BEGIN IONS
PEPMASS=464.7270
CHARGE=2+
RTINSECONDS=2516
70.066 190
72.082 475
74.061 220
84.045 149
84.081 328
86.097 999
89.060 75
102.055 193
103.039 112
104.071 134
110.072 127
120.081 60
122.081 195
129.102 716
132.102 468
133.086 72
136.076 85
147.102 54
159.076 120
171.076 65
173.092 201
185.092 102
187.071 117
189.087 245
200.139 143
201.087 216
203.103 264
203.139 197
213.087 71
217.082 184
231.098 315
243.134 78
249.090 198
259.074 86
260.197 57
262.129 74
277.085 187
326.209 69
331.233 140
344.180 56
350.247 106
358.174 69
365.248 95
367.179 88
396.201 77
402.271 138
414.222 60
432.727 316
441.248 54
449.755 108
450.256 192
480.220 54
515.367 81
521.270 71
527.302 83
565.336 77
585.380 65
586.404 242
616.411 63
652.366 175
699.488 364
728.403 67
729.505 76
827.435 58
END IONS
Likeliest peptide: M(ox)ESYAKAL
P(correct): 99%
Competing matches: -
Precursor error: +2.5 ppm | Cleavages seen: 6 of 7 | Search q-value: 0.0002 | Source protein: T-complex protein 1 subunit beta (CCT2, P78371) | Precursor neutral mass: 927.439 Da | Residues whose order the peaks leave open: M1-E2
Explained peaks: 86.097 Imm-L/I, 132.102 y1, 84.081 Imm-K-17, 432.727 p-64^2+, 249.090 a2, 203.139 y2, 102.055 Imm-E, 277.085 b2, 652.366 y6, 84.045 Imm-E-18, 331.233 y3, 402.271 y4, 259.074 b2-18, 136.076 Imm-Y, 565.336 y5, 213.087 b2-64

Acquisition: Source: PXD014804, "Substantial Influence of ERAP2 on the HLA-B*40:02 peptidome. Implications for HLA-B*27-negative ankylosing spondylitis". Sample from Homo sapiens. Sample preparation did not include digestion with a protease. Instrument: Q Exactive; fragmentation: HCD.